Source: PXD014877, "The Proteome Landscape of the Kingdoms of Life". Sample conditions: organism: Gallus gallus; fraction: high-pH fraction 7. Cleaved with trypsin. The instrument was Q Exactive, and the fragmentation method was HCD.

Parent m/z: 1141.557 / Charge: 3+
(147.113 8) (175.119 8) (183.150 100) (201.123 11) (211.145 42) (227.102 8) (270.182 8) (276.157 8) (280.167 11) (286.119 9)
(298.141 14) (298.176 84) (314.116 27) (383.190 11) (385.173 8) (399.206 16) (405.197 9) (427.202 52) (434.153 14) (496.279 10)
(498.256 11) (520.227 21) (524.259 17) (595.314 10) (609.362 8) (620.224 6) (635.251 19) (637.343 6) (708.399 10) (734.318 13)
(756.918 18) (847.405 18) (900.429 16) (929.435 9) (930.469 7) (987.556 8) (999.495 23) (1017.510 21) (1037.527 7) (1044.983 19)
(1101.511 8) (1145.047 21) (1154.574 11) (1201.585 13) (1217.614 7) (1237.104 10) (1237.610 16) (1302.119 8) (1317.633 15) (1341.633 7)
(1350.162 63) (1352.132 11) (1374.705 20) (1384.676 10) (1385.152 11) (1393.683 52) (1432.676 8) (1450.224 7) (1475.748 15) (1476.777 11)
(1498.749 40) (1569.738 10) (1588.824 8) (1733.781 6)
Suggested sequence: C[Pyro-carbamidomethyl]GLLPISPEALSLGEVAYHDYHGILVDDEEK
Posterior probability: 70%
Measured neutral mass: 3421.649 Da
Peak annotations:
147.11 y1
183.15 internal LP-CO
201.12 internal IS
211.15 internal LP
227.10 internal PE
276.16 y2
280.17 internal PIS-H2O
286.12 a3
298.14 internal PEA
298.18 internal PIS
314.12 b3
385.17 internal SPEA
399.21 a4
405.20 y3
427.20 b4
498.26 internal PEALS
520.23 y4
524.26 b5
595.31 internal PISPEA
635.25 y5
637.34 b6
734.32 y6
847.41 y7
999.50 y9-H2O
1017.51 y9
1044.98 y18++
1101.51 y19++
1145.05 y20++
1154.57 y10
1201.59 y21++
1237.10 y22++
1237.61 y22++ 13C
1317.63 y11
1341.63 y24-NH3++
1350.16 y24++
1384.68 y25-H2O++
1385.15 y25-NH3++
1393.68 y25++
1432.68 y12
1450.22 y26++
1498.75 y27++
1569.74 y13